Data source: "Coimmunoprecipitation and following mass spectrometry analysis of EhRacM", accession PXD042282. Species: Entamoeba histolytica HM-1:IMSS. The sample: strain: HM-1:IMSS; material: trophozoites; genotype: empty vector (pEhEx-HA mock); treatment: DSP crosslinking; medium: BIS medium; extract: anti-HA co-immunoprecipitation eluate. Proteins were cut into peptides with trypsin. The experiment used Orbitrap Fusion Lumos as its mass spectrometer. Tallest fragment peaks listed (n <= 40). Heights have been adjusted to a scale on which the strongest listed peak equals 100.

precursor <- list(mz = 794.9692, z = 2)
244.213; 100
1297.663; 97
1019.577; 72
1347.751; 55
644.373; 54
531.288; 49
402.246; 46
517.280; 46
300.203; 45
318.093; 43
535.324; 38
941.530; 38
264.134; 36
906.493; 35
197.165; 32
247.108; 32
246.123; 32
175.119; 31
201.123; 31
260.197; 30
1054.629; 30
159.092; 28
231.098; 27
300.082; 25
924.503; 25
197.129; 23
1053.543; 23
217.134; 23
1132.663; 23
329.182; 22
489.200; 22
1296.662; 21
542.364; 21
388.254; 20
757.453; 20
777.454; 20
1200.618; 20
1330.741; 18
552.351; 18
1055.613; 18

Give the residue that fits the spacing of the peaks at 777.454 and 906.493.
The match is glutamate (E): gap 129.039, residue mass 129.043.

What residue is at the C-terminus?
Lysine, K.

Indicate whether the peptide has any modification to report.
The answer is no.

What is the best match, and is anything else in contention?
KINTILEEIFQIK
Certainty: 99%

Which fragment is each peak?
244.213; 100 [n/a]
1297.663; 97 [n/a]
1019.577; 72 [y8]
1347.751; 55 [y11]
644.373; 54 [n/a]
531.288; 49 [n/a]
402.246; 46 [n/a]
517.280; 46 [n/a]
300.203; 45 [n/a]
318.093; 43 [n/a]
535.324; 38 [y4]
941.530; 38 [b8]
264.134; 36 [n/a]
906.493; 35 [y7]
197.165; 32 [n/a]
247.108; 32 [n/a]
246.123; 32 [n/a]
175.119; 31 [n/a]
201.123; 31 [n/a]
260.197; 30 [y2]
1054.629; 30 [n/a]
159.092; 28 [n/a]
231.098; 27 [n/a]
300.082; 25 [n/a]
924.503; 25 [b8-NH3]
197.129; 23 [n/a]
1053.543; 23 [n/a]
217.134; 23 [n/a]
1132.663; 23 [y9]
329.182; 22 [int INT]
489.200; 22 [n/a]
1296.662; 21 [n/a]
542.364; 21 [n/a]
388.254; 20 [y3]
757.453; 20 [n/a]
777.454; 20 [y6]
1200.618; 20 [n/a]
1330.741; 18 [n/a]
552.351; 18 [b5-H2O]
1055.613; 18 [n/a]